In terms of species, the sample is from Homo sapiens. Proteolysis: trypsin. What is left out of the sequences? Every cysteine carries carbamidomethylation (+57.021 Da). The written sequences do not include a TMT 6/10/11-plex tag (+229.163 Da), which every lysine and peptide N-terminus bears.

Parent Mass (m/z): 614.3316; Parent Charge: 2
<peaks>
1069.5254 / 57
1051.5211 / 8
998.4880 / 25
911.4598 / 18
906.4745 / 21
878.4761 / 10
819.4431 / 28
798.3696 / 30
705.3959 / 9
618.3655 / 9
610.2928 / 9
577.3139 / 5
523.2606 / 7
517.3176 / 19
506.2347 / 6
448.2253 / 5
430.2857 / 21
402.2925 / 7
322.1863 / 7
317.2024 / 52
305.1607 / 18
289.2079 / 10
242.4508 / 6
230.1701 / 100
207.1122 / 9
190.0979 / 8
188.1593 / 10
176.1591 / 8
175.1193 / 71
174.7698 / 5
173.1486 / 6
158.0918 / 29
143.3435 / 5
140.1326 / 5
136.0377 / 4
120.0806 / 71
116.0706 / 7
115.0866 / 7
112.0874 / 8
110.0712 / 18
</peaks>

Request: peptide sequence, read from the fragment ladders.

With m/z 614.3316 and charge 2+, the precursor has a neutral mass of 1226.649 Da.

y series, reading in from the C-terminus, initial value water plus a proton (19.018):
y1 175.1193: +156.1015 = R
y2 322.1863: +147.0670 = F
y? 523.2606: +201.0743 = a gap that fits N + S (order open)
y? 610.2928: +87.0322 = S
y? 798.3696: +188.0768 = a gap that fits G + M, or S + T (order open)
y? 911.4598: +113.0902 = L/I
From the end of the y ladder to the whole peptide (MH+): 316.20 = S with the terminal +229.16

The b-ion series, read from the N-terminus, with a start of 1.007 (one proton):
b1 317.2024: +316.1951 = S with the terminal +229.16
b2 430.2857: +113.0833 = L/I
b3 517.3176: +87.0319 = S
b4 618.3655: +101.0479 = T
b5 705.3959: +87.0304 = S
b? 819.4431: +114.0472 = a gap consistent with N, or G + G
b? 906.4745: +87.0314 = S
Beyond the last b ion, up to the whole peptide (MH+, less water): 303.17 = a gap that fits F + R (order open)

From these steps alone: SLSTS[gap 114.0472]SFR. Leu and Ile weigh the same, so both are written L.

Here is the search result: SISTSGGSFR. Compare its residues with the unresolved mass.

- GG: calculated 114.043, observed 114.0472
Calculated mass 1226.646 Da; observed 1226.649 Da.

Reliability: confident
Marked peaks:
112.0874: imm. R-NH3
120.0806: imm. F
158.0918: y1-NH3
175.1193: y1
230.1701: intact tag
289.2079: a1
305.1607: y2-NH3
317.2024: b1
322.1863: y2
402.2925: a2
430.2857: b2
448.2253: y4-H2O
506.2347: y5-NH3
517.3176: b3
523.2606: y5
610.2928: y6
618.3655: b4
705.3959: b5
798.3696: y8
819.4431: b7
878.4761: a8
906.4745: b8
911.4598: y9